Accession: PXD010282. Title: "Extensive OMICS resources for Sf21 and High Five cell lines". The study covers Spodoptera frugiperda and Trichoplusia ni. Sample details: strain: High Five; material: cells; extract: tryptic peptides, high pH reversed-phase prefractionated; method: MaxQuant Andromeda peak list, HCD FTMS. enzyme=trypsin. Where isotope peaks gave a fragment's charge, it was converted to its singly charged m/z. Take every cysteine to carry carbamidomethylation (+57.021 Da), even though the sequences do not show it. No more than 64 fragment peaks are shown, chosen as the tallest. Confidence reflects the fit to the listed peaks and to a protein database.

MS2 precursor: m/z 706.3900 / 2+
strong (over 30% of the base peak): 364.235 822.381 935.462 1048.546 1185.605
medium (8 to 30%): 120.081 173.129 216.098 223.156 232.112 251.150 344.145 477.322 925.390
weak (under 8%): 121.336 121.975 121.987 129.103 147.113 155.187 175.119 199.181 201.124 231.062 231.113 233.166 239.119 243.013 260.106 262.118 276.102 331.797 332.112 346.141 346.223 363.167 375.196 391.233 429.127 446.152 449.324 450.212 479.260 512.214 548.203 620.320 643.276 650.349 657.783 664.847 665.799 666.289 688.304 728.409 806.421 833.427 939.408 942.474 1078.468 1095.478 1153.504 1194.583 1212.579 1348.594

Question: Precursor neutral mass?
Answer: By the relation M = (m/z − 1.00728) × 2, M is 1410.765 Da.

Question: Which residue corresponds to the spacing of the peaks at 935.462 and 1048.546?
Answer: Here the gap is 113.084, a match for leucine or isoleucine (L/I) with its residue mass of 113.084.

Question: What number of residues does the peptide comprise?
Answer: Residues: 13.

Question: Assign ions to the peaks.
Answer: [(935.462, "y(9)"), (1048.546, "y(10)"), (364.235, "b(3)"), (1185.605, "y(11)"), (822.381, "y(8)"), (251.150, "internal LH"), (223.156, "internal LH-CO"), (477.322, "b(4)"), (346.223, "b(3)-H2O"), (175.119, "y(1)"), (199.181, "a(2)"), (450.212, "y(4)"), (620.320, "y(6)"), (479.260, "internal HIID"), (276.102, "internal GMS"), (449.324, "a(4)")]

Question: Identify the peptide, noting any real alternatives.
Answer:
#1 LLHIIDSGIGMSR - 99%

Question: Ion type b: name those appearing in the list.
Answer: b3 and b4.